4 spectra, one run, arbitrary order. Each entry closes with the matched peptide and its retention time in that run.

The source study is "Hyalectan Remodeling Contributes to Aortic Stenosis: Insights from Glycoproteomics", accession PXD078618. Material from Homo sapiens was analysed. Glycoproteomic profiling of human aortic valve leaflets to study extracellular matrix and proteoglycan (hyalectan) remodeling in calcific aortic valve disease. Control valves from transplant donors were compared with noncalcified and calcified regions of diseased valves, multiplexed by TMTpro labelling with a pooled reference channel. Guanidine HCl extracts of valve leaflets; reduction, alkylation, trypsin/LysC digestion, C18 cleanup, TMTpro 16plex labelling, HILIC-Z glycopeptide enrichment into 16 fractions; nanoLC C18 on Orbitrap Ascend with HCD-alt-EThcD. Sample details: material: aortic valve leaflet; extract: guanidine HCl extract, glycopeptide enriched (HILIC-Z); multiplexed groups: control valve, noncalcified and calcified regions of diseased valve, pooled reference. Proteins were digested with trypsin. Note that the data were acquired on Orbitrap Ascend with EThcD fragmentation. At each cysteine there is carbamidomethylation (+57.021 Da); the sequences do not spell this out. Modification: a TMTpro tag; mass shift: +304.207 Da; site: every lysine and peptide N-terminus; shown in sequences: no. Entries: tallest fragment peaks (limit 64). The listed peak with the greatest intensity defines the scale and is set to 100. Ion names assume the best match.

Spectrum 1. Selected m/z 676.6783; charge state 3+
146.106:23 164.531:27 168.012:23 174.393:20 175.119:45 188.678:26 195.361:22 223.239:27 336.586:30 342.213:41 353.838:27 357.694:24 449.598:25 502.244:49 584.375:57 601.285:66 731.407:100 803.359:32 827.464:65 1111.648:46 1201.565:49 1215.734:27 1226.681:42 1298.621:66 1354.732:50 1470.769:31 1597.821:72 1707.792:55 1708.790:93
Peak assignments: y(1) (175.119); c(2) (584.375); y(10)++ (601.285); c(3) (731.407); z(6) (803.359); b(4) (827.464); c(7) (1111.648); y(10) (1201.565); c(8) (1226.681); z(11) (1298.621); c(9) (1354.732); c(11) (1597.821)
Interpretation: YVM[Oxidation]LPVADQDQCIR
Probability correct: 99%
RT: 52.8 min

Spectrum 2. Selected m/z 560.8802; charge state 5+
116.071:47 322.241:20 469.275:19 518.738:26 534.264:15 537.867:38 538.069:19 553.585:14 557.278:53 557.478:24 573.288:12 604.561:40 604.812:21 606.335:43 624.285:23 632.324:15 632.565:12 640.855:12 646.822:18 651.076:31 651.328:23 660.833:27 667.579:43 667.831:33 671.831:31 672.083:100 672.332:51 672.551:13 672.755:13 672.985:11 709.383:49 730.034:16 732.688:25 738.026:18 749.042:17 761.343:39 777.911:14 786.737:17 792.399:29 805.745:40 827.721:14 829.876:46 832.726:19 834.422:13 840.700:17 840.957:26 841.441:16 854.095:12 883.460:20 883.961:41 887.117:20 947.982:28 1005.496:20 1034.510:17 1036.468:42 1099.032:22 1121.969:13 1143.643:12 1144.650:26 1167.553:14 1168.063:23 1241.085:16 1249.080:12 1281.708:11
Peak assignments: y(1) (116.071); c(1) (469.275); c(6)++ (518.738); c(12)+++ (553.585); precursor-NH3^5 (557.478); y(6) (573.288); c(2) (606.335); c(9)++ (624.285); z(16)+++ (632.324); z(10)++ (640.855); z(11)++ (709.383); c(14)+++ (730.034); z(19)+++ (732.688); y(19)+++ (738.026); c(15)+++ (749.042); c(11)++ (761.343); z(12)++ (777.911); c(16)+++ (786.737); c(4) (792.399); c(17)+++ (805.745); c(12)++ (829.876); z(15)++ (883.460); z(15)++ isotope (883.961); z(16)++ (947.982); z(17)++ (1005.496); c(6) (1036.468); z(9) (1143.643); z(9)+H (1144.650); z(10)+H (1281.708)
Interpretation: M[Oxidation]HEGDEGPGHHHKPGLGEGTP
Probability correct: 95%
RT: 23.5 min

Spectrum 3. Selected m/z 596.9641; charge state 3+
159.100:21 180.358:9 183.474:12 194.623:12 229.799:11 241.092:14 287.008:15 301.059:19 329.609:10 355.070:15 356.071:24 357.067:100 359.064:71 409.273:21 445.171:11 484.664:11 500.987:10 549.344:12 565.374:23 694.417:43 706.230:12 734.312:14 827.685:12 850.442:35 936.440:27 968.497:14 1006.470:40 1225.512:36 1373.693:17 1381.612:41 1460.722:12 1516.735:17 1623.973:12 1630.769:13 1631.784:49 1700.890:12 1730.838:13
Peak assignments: z(1) (159.100); c(1) (409.273); c(2) (565.374); c(3) (694.417); z(10) (936.440); c(5) (968.497); z(12) (1225.512); c(9) (1373.693); z(13) (1381.612); c(10) (1460.722); c(11)-H (1516.735); c(13)-H (1630.769); c(13) (1631.784)
Interpretation: SRECNNPPPSGGGR
Probability correct: 99%
RT: 14.0 min

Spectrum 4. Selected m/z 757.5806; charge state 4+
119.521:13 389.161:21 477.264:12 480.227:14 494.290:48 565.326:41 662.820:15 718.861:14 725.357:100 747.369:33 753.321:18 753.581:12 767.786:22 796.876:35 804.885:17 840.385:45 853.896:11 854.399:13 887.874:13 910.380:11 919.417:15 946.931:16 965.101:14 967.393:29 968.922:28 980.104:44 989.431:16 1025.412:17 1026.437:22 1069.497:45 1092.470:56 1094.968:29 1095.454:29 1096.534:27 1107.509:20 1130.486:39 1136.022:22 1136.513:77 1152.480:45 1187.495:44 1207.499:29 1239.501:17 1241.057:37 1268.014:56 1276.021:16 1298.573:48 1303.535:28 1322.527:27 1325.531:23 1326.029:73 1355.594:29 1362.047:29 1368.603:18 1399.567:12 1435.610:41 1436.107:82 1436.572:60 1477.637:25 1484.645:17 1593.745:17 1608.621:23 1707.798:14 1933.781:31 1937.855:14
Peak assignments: b(2) (477.264); c(2) (494.290); c(3) (565.326); y(9)++ (718.861); c(4) (725.357); y(10)++ (747.369); precursor-NH3++++ (753.321); b(11)++ (767.786); z(11)++ (796.876); y(11)++ (804.885); c(5) (840.385); z(12)++ (853.896); z(12)++ isotope (854.399); y(13)++ (919.417); c(15)++ (967.393); z(14)++ (968.922); z(15)++ (1026.437); c(7) (1092.470); z(16)++ (1094.968); z(6)+H (1096.534); z(17)++ (1152.480); c(8) (1207.499); c(17)++ (1241.057); z(19)++ (1268.014); y(19)++ (1276.021); c(18)++ (1298.573); c(9) (1322.527); z(20)++ (1325.531); c(19)++ (1355.594); c(20)++ (1435.610); c(20)++ isotope (1436.107); c(10) (1436.572); z(11)+H (1593.745); c(12) (1608.621); z(12)+H (1707.798); c(15) (1933.781); z(14)+H (1937.855)
Interpretation: GDACDHDDDNDGIPDDKDNCR
Probability correct: 99%
RT: 29.3 min